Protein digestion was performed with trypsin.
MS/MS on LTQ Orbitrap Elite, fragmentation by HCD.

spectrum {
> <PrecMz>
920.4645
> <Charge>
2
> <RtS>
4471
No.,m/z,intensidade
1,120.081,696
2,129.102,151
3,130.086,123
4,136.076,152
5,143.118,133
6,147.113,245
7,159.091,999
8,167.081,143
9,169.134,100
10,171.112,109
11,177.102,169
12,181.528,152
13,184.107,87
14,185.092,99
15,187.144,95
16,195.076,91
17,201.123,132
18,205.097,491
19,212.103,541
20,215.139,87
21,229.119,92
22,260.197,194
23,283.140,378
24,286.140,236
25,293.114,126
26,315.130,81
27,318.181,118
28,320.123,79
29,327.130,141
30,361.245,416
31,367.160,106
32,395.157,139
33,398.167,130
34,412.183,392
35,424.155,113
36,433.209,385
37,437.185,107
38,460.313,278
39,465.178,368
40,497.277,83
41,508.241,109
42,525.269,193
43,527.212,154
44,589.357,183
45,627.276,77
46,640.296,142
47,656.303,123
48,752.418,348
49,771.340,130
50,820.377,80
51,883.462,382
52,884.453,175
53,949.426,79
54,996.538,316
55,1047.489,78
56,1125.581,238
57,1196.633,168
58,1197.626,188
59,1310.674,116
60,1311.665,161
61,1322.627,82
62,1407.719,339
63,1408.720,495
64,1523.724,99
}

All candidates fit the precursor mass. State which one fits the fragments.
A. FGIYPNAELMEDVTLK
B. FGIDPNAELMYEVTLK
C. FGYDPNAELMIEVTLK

Best fit: B
Ion types: b and y; matched: 6 for A, 15 for B and 6 for C.

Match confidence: 0.99
Identified fragments: 147.113 [y1], 260.197 [y2], 361.245 [y3], 460.313 [y4], 589.357 [y5], 752.418 [y6], 883.462 [y7], 996.538 [y8], 1125.581 [y9], 1196.633 [y10], 1310.674 [y11], 1407.719 [y12], 205.097 [b2], 318.181 [b3], 433.209 [b4], 129.102 [y1-H2O], 130.086 [y1-NH3], 627.276 [b6-NH3], 177.102 [a2], 143.118 [internal-GI-CO], 171.112 [internal-GI], 184.107 [internal-PN-CO], 187.144 [internal-TL-CO], 201.123 [internal-VT], 212.103 [internal-PN], 215.139 [internal-TL], 229.119 [internal-ID], 283.140 [internal-PNA], 286.140 [internal-GID], 293.114 [internal-YE], 315.130 [internal-NAE], 327.130 [internal-DPN], 398.167 [internal-DPNA], 412.183 [internal-PNAE], 424.155 [internal-MYE], 525.269 [internal-PNAEL], 656.303 [internal-PNAELM], 120.081 [imm. F], 136.076 [imm. Y], 1197.626 [y10+i], 1408.720 [y12+i]